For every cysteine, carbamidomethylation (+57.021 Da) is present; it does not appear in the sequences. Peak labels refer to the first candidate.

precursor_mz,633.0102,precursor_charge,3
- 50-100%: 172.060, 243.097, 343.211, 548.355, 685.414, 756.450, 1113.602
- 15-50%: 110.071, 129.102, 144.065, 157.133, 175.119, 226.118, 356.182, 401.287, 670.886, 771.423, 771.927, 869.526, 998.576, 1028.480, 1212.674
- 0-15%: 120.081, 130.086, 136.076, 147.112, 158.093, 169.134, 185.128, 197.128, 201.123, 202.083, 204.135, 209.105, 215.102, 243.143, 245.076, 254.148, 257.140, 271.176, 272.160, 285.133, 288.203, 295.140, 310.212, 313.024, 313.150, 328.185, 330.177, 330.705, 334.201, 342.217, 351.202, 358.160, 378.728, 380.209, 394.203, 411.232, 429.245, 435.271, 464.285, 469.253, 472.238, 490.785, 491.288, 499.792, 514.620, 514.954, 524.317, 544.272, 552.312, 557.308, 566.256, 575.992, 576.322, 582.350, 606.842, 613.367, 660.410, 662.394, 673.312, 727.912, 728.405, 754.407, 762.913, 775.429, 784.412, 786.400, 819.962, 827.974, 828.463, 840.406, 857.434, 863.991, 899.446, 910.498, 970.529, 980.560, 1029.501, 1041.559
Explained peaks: imm(H) at 110.071 | imm(F) at 120.081 | a1 at 144.065 | internal-AL-CO at 157.133 | y1-NH3 at 158.093 | b1 at 172.060 | y1 at 175.119 | internal-AL at 185.128 | internal-LS at 201.123 | internal-SN at 202.083 | internal-AH at 209.105 | a2 at 215.102 | b2 at 243.097 | internal-NK at 243.143 | internal-DE at 245.076 | internal-ALS-H2O at 254.148 | internal-HF-CO at 257.140 | y2-NH3 at 271.176 | internal-ALS at 272.160 | internal-HF at 285.133 | y2 at 288.203 | a3 at 328.185 | internal-SNK at 330.177 | y5++ at 343.211 | b3 at 356.182 | internal-DEL at 358.160 | y6++ at 378.728 | y3 at 401.287 | internal-SNKV at 429.245 | y7++ at 435.271 | internal-LAHF at 469.253 | internal-KVDE at 472.238 | y8-H2O++ at 490.785 | y8-H2O++ isotope at 491.288 | y8++ at 499.792 | y13+++ at 514.620 | y13+++ isotope at 514.954 | y4 at 548.355 | y14+++ at 552.312 | y9++ at 557.308 | y15+++ at 575.992 | y15+++ isotope at 576.322 | y10++ at 606.842 | y11++ at 670.886 | y5 at 685.414 | y12++ at 727.912 | y6 at 756.450 | y13-NH3++ at 762.913 | y13++ at 771.423 | y13++ isotope at 771.927 | b7 at 784.412 | y14++ at 827.974 | y7 at 869.526 | b8 at 899.446 | y8-H2O at 980.560 | y8 at 998.576 | b9 at 1028.480 | y9 at 1113.602 | y10 at 1212.674
Best match: [Acetyl]-EALSNKVDELAHFLLR (confidence 99%)
Mods: acetylation on the N-terminus | Intensity explained: 81% | Backbone bonds with an ion: 15 of 15 | From protein: Melanoma-associated antigen 4 (MAGEA4, P43358) | Taxon: Homo sapiens | Precursor neutral mass: 1896.009 Da

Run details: The sample was sourced from Homo sapiens. Digestion: trypsin. Fragmented using HCD.